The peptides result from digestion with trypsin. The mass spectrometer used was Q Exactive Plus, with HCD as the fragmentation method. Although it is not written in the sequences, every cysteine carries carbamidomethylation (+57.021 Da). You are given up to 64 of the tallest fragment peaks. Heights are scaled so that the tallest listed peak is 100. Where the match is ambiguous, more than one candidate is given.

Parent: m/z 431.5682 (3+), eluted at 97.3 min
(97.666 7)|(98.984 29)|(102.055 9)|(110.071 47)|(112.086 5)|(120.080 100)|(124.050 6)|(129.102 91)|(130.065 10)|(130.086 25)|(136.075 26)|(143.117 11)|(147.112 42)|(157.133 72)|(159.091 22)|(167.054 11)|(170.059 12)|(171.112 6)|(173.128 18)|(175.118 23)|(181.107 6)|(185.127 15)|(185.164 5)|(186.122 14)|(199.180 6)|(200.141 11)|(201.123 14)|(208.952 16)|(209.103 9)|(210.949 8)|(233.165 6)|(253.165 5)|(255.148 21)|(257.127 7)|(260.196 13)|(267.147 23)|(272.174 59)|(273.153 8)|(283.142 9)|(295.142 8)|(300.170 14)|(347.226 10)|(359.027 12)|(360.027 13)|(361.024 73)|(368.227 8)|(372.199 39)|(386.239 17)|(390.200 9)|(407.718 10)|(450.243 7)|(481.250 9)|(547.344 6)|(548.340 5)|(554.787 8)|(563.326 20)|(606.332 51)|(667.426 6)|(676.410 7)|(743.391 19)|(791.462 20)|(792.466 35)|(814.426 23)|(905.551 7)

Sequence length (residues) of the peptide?
Length: 11 residues.

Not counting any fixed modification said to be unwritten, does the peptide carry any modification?
No, none.

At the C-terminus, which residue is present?
Arginine, symbol R.

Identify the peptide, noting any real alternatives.
ALFFAHGFNIR [0.99]

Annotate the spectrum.
175.118 → y1
606.332 → y5
743.391 → y6
372.199 → y6^2+
814.426 → y7
407.718 → y7^2+
481.250 → y8^2+
554.787 → y9^2+
185.127 → b2
157.133 → a2
110.071 → immonium H
112.086 → immonium R-NH3
120.080 → immonium F

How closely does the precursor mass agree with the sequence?
m/z calculated: 431.5681. Resulting error: +0.2 ppm.

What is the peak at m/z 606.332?
The identity of the m/z 606.332 peak is y5: the last 5 residues (GFNIR), charge 1+.

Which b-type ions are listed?
b2.